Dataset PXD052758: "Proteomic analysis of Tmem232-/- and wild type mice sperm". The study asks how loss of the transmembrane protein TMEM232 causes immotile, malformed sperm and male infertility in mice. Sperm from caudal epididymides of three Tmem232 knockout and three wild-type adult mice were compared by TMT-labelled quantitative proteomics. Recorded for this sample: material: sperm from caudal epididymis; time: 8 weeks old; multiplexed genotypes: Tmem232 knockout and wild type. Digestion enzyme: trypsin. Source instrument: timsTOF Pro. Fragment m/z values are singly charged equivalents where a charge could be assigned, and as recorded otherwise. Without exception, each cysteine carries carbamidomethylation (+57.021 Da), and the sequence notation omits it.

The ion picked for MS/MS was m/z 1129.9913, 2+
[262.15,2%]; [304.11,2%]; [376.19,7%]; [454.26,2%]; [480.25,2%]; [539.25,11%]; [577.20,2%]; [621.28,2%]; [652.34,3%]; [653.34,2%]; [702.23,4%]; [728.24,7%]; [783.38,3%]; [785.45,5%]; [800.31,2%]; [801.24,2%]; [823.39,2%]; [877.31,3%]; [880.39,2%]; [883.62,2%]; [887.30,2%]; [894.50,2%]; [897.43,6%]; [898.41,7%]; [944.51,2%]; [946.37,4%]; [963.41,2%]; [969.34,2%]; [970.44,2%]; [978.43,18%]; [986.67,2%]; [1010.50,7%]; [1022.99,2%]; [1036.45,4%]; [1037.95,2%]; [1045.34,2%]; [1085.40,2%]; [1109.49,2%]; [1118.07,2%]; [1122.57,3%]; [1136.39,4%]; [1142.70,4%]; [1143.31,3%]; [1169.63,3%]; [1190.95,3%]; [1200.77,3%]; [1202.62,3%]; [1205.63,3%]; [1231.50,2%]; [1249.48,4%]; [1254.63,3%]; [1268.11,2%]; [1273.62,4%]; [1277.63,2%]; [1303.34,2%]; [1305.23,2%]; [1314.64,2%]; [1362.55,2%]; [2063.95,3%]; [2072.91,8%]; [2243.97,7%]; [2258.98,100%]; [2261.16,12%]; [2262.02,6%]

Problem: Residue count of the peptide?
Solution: Residues: 19.

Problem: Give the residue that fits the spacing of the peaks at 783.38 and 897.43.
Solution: Delta = 114.05; match: asparagine (N) (residue mass 114.04).

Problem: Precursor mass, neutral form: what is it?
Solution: That works out to 2257.968 Da: (m/z − 1.00728) × 2.

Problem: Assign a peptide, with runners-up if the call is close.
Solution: TSDPDNDMEMIINMLYNSR (confidence 99%)

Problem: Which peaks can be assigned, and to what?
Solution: y2 at 262.15, y3 at 376.19, y4 at 539.25, y5 at 652.34, y6 at 783.38, y7 at 897.43, y8 at 1010.50, y10 at 1254.63, y16 2+ at 978.43, b3 at 304.11, b10 at 1136.39, b11 at 1249.48, b12 at 1362.55, y7-NH3 at 880.39, b7-NH3 at 728.24, precursor at 2258.98